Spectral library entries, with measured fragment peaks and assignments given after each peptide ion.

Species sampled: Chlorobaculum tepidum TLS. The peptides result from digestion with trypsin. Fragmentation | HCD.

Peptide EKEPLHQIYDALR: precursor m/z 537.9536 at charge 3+
mass=183.15;height=15 PL-CO internal
mass=185.13;height=7 AL internal
mass=195.11;height=12
mass=197.13;height=11
mass=199.11;height=8 EP-CO internal
mass=199.18;height=7
mass=201.12;height=6
mass=205.10;height=8
mass=209.09;height=7 EP-H2O internal
mass=211.14;height=7 PL internal
mass=212.10;height=6
mass=222.12;height=20
mass=223.11;height=7
mass=223.15;height=7 LH-CO internal
mass=226.12;height=9
mass=227.10;height=17 EP internal
mass=229.12;height=6
mass=240.13;height=55 b2-H2O+
mass=244.13;height=8
mass=246.16;height=7
mass=251.15;height=9 LH internal
mass=258.14;height=9 b2+
mass=262.14;height=29
mass=266.12;height=13 HQ internal
mass=286.14;height=8
mass=288.20;height=6 y2+
mass=294.16;height=9
mass=299.06;height=9
mass=301.06;height=11
mass=323.17;height=6
mass=333.16;height=6
mass=341.15;height=10
mass=344.69;height=7
mass=348.20;height=12 PLH internal
mass=351.17;height=16
mass=354.13;height=9
mass=358.69;height=7 b6-H2O++
mass=359.24;height=51 y3+
mass=365.23;height=10
mass=367.20;height=13
mass=369.18;height=26 b3-H2O+
mass=375.22;height=23
mass=379.21;height=8 LHQ internal
mass=380.69;height=7
mass=387.19;height=11 b3+
mass=393.22;height=8
mass=417.04;height=8
mass=422.72;height=15 b7-H2O++
mass=425.17;height=7
mass=430.73;height=12 y7-H2O++
mass=446.26;height=14
mass=458.74;height=11
mass=462.22;height=8
mass=465.27;height=6
mass=474.27;height=28 y4+
mass=476.26;height=13 PLHQ internal
mass=485.27;height=6
mass=490.75;height=22
mass=494.27;height=14
mass=499.26;height=19 y8-H2O++
mass=508.27;height=100 y8++
mass=511.76;height=8
mass=526.28;height=8
mass=531.95;height=6 precursor-H2O+++
mass=532.29;height=8 precursor-H2O+++ M+1
mass=533.29;height=17
mass=540.26;height=6
mass=564.81;height=6 y9++
mass=575.80;height=12
mass=579.31;height=9 b5-H2O+
mass=587.30;height=11
mass=589.80;height=44
mass=604.83;height=10 y10-NH3++
mass=613.34;height=26 y10++
mass=625.34;height=9
mass=637.33;height=79 y5+
mass=639.34;height=31
mass=647.33;height=13
mass=660.34;height=10
mass=668.85;height=30 y11-H2O++
mass=678.36;height=8
mass=702.27;height=6
mass=716.37;height=14 b6-H2O+
mass=750.41;height=66 y6+
mass=761.40;height=6
mass=772.37;height=6
mass=779.40;height=6
mass=791.44;height=6
mass=802.37;height=7
mass=844.43;height=9 b7-H2O+
mass=849.34;height=9
mass=856.41;height=15
mass=860.46;height=20 y7-H2O+
mass=861.45;height=17 y7-NH3+
mass=873.43;height=10
mass=878.47;height=80 y7+
mass=1015.53;height=29 y8+
mass=1128.62;height=9 y9+
mass=1178.60;height=8
mass=1277.66;height=11
How sure: 0.99